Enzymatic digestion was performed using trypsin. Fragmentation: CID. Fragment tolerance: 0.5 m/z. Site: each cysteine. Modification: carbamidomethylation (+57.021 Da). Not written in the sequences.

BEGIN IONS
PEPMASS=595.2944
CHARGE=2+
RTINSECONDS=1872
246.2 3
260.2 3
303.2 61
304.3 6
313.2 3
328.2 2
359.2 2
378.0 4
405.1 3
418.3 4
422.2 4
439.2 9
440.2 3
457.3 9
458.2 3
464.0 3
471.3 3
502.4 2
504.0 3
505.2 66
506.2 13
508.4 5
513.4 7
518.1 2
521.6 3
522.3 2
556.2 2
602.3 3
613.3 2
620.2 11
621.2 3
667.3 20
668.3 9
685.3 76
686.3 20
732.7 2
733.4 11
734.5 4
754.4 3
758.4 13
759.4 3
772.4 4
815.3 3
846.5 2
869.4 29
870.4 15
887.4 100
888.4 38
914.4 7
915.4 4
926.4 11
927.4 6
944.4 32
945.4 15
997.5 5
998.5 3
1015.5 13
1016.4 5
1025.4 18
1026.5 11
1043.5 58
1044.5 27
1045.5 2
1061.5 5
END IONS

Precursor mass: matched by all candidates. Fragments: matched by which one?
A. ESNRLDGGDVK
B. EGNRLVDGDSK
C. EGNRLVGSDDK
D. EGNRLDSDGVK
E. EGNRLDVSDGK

Select D (EGNRLDSDGVK).

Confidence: 0.99
Peaks accounted for: 246.2 y2, 303.2 y3, 418.3 y4, 439.2 b4-H2O, 457.3 b4, 458.2 b4 M+1, 505.2 y5, 506.2 y5 M+1, 602.3 y6-H2O, 620.2 y6, 621.2 y6 M+1, 667.3 b6-H2O, 685.3 b6, 686.3 b6 M+1, 733.4 y7, 734.5 y7 M+1, 754.4 b7-H2O, 772.4 b7, 869.4 b8-H2O, 870.4 b8-H2O M+1, 887.4 b8, 888.4 b8 M+1, 926.4 b9-H2O, 944.4 b9, 945.4 b9 M+1, 1015.5 a10, 1025.4 b10-H2O, 1043.5 b10, 1044.5 b10 M+1